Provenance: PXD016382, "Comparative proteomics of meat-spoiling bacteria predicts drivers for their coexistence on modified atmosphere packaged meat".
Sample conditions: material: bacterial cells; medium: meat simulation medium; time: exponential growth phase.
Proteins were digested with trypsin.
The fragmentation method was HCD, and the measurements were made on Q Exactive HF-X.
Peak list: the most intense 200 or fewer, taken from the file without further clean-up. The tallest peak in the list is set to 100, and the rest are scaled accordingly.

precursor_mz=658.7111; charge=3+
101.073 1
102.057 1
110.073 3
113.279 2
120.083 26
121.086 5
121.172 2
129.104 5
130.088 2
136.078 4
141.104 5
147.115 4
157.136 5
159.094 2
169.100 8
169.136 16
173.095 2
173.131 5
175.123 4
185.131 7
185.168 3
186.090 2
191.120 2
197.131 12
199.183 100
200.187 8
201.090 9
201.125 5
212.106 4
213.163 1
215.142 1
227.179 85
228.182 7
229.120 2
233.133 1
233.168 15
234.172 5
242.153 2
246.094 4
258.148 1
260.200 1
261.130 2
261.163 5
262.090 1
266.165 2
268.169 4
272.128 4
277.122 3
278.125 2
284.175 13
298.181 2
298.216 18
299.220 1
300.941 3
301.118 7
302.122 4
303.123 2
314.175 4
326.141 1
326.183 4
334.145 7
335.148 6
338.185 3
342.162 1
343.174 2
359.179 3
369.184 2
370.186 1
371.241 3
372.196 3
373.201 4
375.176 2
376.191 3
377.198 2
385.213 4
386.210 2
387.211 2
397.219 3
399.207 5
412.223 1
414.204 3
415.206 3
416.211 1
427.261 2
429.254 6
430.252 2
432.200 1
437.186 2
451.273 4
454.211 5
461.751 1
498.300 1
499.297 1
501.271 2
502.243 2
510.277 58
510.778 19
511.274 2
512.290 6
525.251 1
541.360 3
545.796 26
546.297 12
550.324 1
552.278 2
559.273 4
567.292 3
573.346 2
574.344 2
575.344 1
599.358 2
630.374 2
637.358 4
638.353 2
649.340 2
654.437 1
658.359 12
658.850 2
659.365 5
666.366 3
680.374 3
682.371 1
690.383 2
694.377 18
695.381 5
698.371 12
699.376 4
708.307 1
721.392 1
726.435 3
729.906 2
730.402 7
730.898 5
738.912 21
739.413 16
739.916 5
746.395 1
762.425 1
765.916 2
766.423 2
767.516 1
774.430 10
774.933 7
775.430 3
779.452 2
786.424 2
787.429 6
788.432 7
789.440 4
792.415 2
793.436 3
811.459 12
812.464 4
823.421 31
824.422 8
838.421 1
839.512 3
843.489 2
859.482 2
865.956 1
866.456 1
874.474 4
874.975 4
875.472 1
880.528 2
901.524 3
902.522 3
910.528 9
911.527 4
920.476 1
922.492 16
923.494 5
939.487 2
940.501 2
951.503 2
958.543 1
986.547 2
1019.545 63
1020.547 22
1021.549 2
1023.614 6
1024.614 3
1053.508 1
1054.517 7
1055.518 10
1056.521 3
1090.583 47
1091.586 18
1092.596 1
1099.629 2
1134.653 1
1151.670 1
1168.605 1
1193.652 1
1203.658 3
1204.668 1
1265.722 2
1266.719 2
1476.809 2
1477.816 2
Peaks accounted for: 147.115 [y1 +K], 284.175 [y2 +H], 399.207 [y3 +D], 512.290 [y4 +L], 698.371 [y5 +W], 811.459 [y6 +I], 910.528 [y7 +V], 1023.614 [y8 +L], 1151.670 [y9 +Q], 1265.722 [y10 +N], 690.383 [y11^2+ +N], 1476.809 [y12 +P], 738.912 [y12^2+], 774.430 [y13^2+ +A], 874.474 [y15^2+ +AE], 227.179 [b2 +IL], 298.216 [b3 +A], 427.261 [b4 +E], 498.300 [b5 +A], 951.503 [b9], 129.104 [y1-H2O], 130.088 [y1-NH3], 266.165 [y2-H2O], 1134.653 [y9-NH3], 729.906 [y12-H2O^2+], 730.402 [y12-NH3^2+], 765.916 [y13-NH3^2+], 865.956 [y15-NH3^2+], 199.183 [a2], 141.104 [int(AP-CO)], 157.136 [int(LA-CO)], 169.100 [int(AP)], 173.095 [int(AE-CO)], 185.131 [int(LA)], 185.168 [int(LV-CO)], 201.090 [int(AE)], 201.125 [int(LD-CO)], 212.106 [int(PN)], 213.163 [int(LV)], 229.120 [int(LD)], 242.153 [int(QL)], 272.128 [int(AEA)], 314.175 [int(LAE)], 369.184 [int(AEAP)], 385.213 [int(LAEA)], 415.206 [int(WLD)], 454.211 [int(PNNQ)], 666.366 [int(PNNQLV)], 101.073 [imm(Q)], 102.057 [imm(E)], 110.073 [imm(H)], 159.094 [imm(W)], 200.187 [a2 13C], 228.182 [b2 13C], 299.220 [b3 13C], 416.211 [int(WLD) 13C], 699.376 [y5 13C], 730.898 [y12-NH3^2+ 13C], 739.413 [y12^2+ 13C], 739.916 [y12^2+ 13C2], 766.423 [y13-NH3^2+ 13C], 774.933 [y13^2+ 13C], 775.430 [y13^2+ 13C2], 812.464 [y6 13C], 866.456 [y15-NH3^2+ 13C], 874.975 [y15^2+ 13C], 875.472 [y15^2+ 13C2], 911.527 [y7 13C], 1024.614 [y8 13C], 1266.719 [y10 13C], 1477.816 [y12 13C]
ID: ILAEAPNNQLVIWLDHK (99%)
PTMs: none | Formula: C91H144N24O25 | Theoretical neutral mass: 1973.0734 Da | Precursor mass error: +19.2 ppm | Neutral mass: 1973.111 Da